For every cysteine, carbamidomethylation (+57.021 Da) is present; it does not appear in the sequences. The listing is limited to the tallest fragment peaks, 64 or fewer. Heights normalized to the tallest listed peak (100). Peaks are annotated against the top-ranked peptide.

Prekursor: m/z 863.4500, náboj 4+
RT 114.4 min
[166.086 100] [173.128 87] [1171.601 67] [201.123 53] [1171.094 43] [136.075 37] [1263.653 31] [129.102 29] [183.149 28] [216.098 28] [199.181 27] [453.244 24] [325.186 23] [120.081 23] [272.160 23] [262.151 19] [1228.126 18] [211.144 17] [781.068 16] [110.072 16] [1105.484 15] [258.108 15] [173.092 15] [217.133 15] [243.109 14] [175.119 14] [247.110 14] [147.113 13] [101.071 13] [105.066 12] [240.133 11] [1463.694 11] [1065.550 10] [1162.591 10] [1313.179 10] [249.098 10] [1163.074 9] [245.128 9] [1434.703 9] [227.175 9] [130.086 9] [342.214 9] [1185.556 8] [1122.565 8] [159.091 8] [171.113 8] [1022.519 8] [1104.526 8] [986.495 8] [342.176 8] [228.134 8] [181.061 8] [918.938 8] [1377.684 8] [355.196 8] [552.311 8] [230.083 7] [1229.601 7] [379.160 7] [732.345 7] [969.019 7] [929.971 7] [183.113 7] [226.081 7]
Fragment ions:
929.971: y16++
1065.550: y19++ +SAI
1122.565: y20++ +N
1171.094: y21++ +P
781.068: y21+++
1228.126: y22++ +N
1263.653: y23++ +A
1313.179: y24++ +V
201.123: b2 +TV
272.160: b3 +A
258.108: y2-H2O
1162.591: y21-NH3++
183.113: b2-H2O
355.196: b4-H2O
173.128: a2
325.186: internal PLN
342.176: internal NQV
453.244: internal PLNQ
552.311: internal PLNQV
101.071: Imm-Q
120.081: Imm-F
1171.601: y21++ isotope
Sequences that fit:
* TVATPLNQVANPNSAIFGGARPREEVVQKEQE selected as M+1 75%
* TVATPLN[+0.9840]QVANPNSAIFGGARPREEVVQKEQE 5%
* TVATPLNQ[+0.9840]VANPNSAIFGGARPREEVVQKEQE 5%
Protein match: Eukaryotic translation initiation factor 4H (EIF4H, Q15056)
Species: Homo sapiens

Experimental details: Sample origin: Homo sapiens. The sample: material: primary fibroblasts; treatment: untreated control; extract: cytoplasmic fraction; method: LC-MS/MS data-dependent, Q Exactive, label-free. Which fragmentation method? HCD.